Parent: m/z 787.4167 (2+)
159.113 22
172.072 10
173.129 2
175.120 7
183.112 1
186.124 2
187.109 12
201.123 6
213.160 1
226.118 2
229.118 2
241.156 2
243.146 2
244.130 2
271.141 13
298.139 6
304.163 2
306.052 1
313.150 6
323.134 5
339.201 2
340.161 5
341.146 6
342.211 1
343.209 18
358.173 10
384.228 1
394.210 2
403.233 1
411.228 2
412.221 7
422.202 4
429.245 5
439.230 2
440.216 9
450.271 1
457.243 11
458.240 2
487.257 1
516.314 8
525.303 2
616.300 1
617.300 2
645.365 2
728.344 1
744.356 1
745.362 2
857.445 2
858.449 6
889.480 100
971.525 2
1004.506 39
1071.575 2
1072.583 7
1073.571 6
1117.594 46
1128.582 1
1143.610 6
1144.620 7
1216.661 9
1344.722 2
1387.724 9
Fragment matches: 175.120 y1 | 304.163 y2 | 403.233 y3 | 516.314 y4 | 645.365 y5 | 889.480 y7 | 1004.506 y8 | 1117.594 y9 | 1216.661 y10 | 1387.724 y12 | 187.109 b2 | 244.130 b3 | 358.173 b4 | 457.243 b5 | 226.118 b3-H2O | 340.161 b4-H2O | 341.146 b4-NH3 | 439.230 b5-H2O | 440.216 b5-NH3 | 159.113 a2 | 429.245 a5 | 172.072 int(GN) | 201.123 int(ID-CO) | 213.160 int(VI) | 229.118 int(ID) | 271.141 int(VGN) | 384.228 int(GNVI) | 487.257 int(PFEL)
Best candidate: SVGNVIDPFELVER
Confidence in the match: secure
Molecular formula: C70H112N18O23 | Theoretical neutral mass: 1572.8148 Da | Matched intensity: 75% | Cleavages seen: 11 of 13 | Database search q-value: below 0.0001 | Order taken from the database: S1-V2, P8-F9

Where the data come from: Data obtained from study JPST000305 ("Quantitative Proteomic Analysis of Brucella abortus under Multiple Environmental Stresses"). Derived from Brucella abortus. Brucella abortus was exposed for 3 h to seven single stresses (serum, nutrient starvation, acid/heat/salt/osmotic, peroxide/nitric oxide, oxygen deficiency, iron limitation, polymyxin B) and a combined multi-stress, then compared with a control grown in tryptic soy broth. Label-free proteomics quantified the proteome changes, with two biological and two technical replicates per condition. Digestion protease: trypsin. Source instrument: Q Exactive.